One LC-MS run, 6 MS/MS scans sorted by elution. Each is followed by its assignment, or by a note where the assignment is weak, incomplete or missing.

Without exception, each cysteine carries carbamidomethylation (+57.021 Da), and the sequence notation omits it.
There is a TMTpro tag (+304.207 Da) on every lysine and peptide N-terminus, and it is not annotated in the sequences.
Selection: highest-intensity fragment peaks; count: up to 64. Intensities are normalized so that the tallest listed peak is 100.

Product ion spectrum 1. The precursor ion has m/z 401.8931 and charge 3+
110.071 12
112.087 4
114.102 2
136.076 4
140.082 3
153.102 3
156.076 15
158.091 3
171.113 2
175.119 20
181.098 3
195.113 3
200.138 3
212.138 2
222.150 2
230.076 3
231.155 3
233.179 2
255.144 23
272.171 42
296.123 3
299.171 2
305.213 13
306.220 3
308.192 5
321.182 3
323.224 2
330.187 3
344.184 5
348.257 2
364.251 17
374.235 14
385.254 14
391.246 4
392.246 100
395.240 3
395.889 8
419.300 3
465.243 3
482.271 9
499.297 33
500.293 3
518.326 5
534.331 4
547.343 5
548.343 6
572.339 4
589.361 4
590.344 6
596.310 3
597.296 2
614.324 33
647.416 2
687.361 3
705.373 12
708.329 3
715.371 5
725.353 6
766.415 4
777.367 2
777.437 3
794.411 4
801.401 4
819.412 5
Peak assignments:
y1 175.119
y2 272.171
y3 385.254
y4 499.297
y5 614.324
y6 715.371
b1 392.246
b3 590.344
b4 705.373
b5 819.412
y1-17 158.091
y2-17 255.144
y4-17 482.271
y5-18 596.310
y5-17 597.296
y7-18 794.411
b3-18 572.339
b4-18 687.361
b5-18 801.401
a1 364.251
precursor-18^3 395.889
internal DN 230.076
imm. R-17 112.087
intact tag 305.213
Sequence: SPTDNLPR
Match confidence: 99%
Protein: 2',3'-cyclic-nucleotide 3'-phosphodiesterase (CNP, P09543)
Peptide ends: one end was not made by the enzyme

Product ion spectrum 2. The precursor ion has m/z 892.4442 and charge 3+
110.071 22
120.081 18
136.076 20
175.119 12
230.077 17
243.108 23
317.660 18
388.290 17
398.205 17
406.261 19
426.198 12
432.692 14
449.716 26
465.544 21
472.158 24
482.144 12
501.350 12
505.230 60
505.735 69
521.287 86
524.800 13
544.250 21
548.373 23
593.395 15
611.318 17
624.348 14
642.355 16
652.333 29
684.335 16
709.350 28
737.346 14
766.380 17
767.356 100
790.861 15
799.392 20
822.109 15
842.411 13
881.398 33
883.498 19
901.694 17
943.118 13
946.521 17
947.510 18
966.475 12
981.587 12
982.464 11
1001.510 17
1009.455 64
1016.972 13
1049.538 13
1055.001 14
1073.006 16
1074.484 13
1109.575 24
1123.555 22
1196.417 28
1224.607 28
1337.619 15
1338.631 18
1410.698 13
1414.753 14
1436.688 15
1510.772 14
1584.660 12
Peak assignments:
y1 175.119
b1 406.261
b2 521.287
b3 652.333
b4 767.356
b5 881.398
b6 1009.455
y11-17 1337.619
y12-17 1436.688
imm. Y 136.076
y11-17+i 1338.631
Sequence: TDMDNQIVVSDYAQ[+0.9840]MDRVLR isolated at M+1
Match confidence: 70%

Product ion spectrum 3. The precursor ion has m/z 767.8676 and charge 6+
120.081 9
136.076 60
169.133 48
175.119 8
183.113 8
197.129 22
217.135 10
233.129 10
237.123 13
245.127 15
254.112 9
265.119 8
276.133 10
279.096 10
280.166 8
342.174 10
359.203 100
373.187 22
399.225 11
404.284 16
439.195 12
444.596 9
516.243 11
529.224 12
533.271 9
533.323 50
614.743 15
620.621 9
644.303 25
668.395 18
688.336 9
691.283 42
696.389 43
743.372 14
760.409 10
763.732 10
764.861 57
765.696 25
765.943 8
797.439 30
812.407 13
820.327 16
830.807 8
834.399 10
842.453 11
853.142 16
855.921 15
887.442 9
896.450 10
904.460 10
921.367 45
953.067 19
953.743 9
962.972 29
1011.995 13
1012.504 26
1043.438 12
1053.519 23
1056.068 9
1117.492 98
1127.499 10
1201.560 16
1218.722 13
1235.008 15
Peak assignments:
y1 175.119
y3 359.203
y6 691.283
y7 820.327
y8 921.367
y10 1117.492
b1 404.284
b2 533.323
b3 696.389
b4 797.439
b15^2 1011.995
b18^2 1201.560
y2-17 245.127
y3-17 342.174
b16-18^2 1053.519
a3 668.395
precursor-17^6 764.861
internal PV-28 169.133
internal PV 197.129
internal YT-28 237.123
internal YT 265.119
internal FQ 276.133
internal YD 279.096
internal PFQ 373.187
internal HSVD 439.195
internal PSSPF 516.243
internal PSSPFQ 644.303
imm. F 120.081
imm. Y 136.076
b15^2+i 1012.504
Sequence: VEYTPYEEGLHSVDVTYDGSPVPSSPFQVPVTEGCDPSR isolated at M+1
Match confidence: 90%
Protein: Filamin-A (FLNA, P21333)

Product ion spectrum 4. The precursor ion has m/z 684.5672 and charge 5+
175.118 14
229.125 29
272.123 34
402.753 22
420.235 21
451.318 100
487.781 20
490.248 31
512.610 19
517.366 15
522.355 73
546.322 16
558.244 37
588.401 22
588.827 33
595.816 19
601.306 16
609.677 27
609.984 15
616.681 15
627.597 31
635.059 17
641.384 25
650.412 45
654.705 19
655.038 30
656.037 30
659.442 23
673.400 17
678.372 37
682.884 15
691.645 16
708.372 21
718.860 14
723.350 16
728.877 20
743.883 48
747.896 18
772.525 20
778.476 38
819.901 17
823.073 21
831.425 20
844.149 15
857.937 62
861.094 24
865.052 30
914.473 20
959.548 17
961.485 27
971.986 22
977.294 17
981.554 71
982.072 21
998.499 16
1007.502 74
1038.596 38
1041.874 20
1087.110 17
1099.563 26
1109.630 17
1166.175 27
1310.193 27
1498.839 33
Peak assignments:
y1 451.318
y2 522.355
y4 650.412
y6 778.476
b4 723.350
b8^2 743.883
b10^2 857.937
b11^2 914.473
b12^2 971.986
b13^2 1007.502
b15^2 1099.563
b13-18^2 998.499
internal AAE 272.123
Sequence: SEDSTKDDIDLDALAAEIEGAGAAK isolated at M+1
Match confidence: 90%
Protein: Eukaryotic translation initiation factor 5B (EIF5B, O60841)

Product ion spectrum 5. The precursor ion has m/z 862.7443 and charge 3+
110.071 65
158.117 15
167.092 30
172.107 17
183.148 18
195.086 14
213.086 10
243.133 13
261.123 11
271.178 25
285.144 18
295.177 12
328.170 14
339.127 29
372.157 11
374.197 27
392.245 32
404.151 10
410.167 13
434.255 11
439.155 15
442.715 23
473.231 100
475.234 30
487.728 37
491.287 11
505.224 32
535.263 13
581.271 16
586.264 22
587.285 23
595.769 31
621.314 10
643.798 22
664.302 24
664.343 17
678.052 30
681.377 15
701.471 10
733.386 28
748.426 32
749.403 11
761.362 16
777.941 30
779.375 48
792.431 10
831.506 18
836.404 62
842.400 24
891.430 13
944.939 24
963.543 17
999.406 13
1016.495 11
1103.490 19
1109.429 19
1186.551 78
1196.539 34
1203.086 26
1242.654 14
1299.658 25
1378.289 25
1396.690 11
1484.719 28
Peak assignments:
y4 535.263
y5 664.302
y9 1186.551
y10 1299.658
y11 1396.690
b1 434.255
b3 664.343
b4 779.375
b5 836.404
b9^2 643.798
y2-17 271.178
b4-18 761.362
b8-18^2 586.264
internal FDF 410.167
internal EDGH 439.155
internal DFIE 505.224
internal PLFDFI 733.386
imm. H 110.071
Sequence: ETEDGHESPLFDFIESCLR isolated at M+1
Match confidence: 99%
Protein: Coatomer subunit gamma-2 (COPG2, Q9UBF2)

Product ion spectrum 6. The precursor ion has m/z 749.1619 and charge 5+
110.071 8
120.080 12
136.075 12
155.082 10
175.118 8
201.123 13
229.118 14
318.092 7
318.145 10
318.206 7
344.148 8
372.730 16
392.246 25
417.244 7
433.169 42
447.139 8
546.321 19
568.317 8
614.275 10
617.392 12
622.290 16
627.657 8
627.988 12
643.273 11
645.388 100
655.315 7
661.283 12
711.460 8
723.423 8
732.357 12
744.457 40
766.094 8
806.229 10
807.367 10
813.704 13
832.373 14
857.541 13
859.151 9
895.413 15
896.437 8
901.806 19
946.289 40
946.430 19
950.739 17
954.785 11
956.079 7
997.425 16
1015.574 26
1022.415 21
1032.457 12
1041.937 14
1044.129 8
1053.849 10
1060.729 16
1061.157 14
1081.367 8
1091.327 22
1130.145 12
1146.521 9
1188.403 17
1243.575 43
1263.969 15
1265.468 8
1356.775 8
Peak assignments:
y1 175.118
y3 417.244
y6 732.357
y7 895.413
y8 1032.457
y9 1146.521
y10 1243.575
y10^2 622.290
y13^2 832.373
y15^2 946.430
b1 392.246
b3 546.321
b4 645.388
b5 744.457
b6 857.541
a4 617.392
internal SDD 318.092
internal PGY 318.145
internal PGYD 433.169
internal SDDE 447.139
internal PGYDLD 661.283
imm. H 110.071
imm. F 120.080
imm. Y 136.075
Sequence: SPGVVISDDEPGYDLDLFCIPNHYAEDLER isolated at M+2
Match confidence: 90%
Protein: Hypoxanthine-guanine phosphoribosyltransferase (HPRT1, P00492)

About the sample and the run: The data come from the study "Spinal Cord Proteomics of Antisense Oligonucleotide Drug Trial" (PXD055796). Sample source (organism): Homo sapiens. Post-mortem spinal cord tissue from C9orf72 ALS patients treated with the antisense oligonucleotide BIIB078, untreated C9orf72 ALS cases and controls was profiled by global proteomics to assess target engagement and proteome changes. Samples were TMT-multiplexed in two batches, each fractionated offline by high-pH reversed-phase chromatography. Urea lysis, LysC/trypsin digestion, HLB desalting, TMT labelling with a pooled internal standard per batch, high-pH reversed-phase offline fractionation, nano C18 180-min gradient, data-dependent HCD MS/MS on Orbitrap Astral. The sample: run type: fraction series; material: spinal cord tissue; extract: high-pH reversed-phase peptide fraction; fraction: 58. The proteins underwent trypsin digestion. Instrument = Orbitrap Astral; fragmentation = HCD.